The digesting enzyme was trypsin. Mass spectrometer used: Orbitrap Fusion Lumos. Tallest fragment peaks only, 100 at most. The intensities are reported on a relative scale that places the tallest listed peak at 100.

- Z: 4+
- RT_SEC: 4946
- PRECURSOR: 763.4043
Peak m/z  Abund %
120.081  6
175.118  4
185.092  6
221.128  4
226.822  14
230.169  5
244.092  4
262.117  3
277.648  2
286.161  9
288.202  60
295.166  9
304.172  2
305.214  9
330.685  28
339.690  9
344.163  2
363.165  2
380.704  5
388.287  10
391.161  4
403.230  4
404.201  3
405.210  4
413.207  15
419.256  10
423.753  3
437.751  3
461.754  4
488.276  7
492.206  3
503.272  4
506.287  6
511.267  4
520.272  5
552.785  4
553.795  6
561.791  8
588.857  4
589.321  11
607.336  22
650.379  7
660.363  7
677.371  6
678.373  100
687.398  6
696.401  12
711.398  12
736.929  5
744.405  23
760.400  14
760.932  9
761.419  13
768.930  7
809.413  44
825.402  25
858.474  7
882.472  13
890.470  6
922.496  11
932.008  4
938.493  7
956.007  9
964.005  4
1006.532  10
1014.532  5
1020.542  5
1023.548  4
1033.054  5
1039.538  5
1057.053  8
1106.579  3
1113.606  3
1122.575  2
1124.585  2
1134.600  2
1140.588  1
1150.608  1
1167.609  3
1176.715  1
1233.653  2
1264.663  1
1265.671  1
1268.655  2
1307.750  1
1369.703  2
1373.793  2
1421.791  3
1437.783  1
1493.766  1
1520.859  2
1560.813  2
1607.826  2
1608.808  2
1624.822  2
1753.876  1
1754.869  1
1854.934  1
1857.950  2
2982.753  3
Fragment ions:
120.081 Imm-F
175.118 y1
244.092 int(NE)
262.117 int(FN)
288.202 y2
305.214 whole tag
363.165 int(TFN)
391.161 int(FNE)
403.230 y3
419.256 b1
488.276 b2-H2O
492.206 int(TFNE)
506.287 b2
588.857 y7 2+
589.321 b3-H2O
607.336 b3
650.379 a4
660.363 b4-H2O
678.373 b4
711.398 y9 2+
744.405 y6
760.932 y10 2+
825.402 b5
882.472 y12 2+
938.493 b6
956.007 y13 2+
1006.532 y14 2+
1039.538 b7
1057.053 y15 2+
1113.606 y16 2+
1122.575 b8-H2O
1140.588 b8
1176.715 y7
1307.750 y8
1421.791 y9
1520.859 y10
Putative peptide: (tmtpro)-NSTAM(ox)LTTFNEVNMK(tmtpro)PIMDLR, probability 99%
Mods: a TMTpro tag on the N-terminus, oxidation on M5 and a TMTpro tag on K15
Bonds covered: 17 of 20
Residues whose order the peaks leave open: N10-E11, P16-M18